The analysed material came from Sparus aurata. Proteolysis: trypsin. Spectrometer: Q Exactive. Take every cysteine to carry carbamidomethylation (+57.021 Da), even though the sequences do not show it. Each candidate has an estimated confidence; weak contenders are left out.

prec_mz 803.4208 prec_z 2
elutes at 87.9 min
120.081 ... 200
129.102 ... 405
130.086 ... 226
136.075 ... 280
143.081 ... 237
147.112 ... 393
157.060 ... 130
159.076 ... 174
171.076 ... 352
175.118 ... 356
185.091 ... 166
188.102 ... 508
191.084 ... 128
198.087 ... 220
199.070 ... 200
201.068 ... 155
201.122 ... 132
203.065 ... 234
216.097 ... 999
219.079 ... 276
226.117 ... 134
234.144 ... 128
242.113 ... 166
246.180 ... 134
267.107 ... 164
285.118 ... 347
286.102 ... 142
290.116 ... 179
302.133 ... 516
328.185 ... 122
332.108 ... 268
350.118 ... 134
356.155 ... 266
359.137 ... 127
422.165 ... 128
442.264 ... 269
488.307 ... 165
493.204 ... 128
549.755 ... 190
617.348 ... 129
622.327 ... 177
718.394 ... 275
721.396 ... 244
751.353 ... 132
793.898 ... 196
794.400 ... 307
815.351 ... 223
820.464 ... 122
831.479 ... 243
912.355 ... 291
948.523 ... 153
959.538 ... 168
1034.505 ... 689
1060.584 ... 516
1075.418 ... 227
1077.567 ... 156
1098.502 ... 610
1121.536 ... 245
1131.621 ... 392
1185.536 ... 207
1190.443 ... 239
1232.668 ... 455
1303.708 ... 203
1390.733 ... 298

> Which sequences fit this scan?
NTSATATQLTEELVK - 99%

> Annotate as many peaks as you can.
216.097 → b_2
1060.584 → y_9
188.102 → a_2
1232.668 → y_11
129.102 → y_1-18
147.112 → y_1
1131.621 → y_10
285.118 → b_3-18
1390.733 → y_13
718.394 → y_6
356.155 → b_4-18
831.479 → y_7
130.086 → y_1-17
198.087 → b_2-18
1303.708 → y_12
199.070 → b_2-17
159.076 → int(SA)
959.538 → y_8
488.307 → y_4
286.102 → b_3-17
246.180 → y_2
617.348 → y_5

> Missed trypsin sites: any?
No missed sites.

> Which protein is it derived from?
Regulation of nuclear pre-mRNA domain containing 1B (RPRD1B, A0A671TKP3), residues 171 to 185.

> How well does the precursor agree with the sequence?
+0.8 ppm, based on a calculated m/z of 803.4201.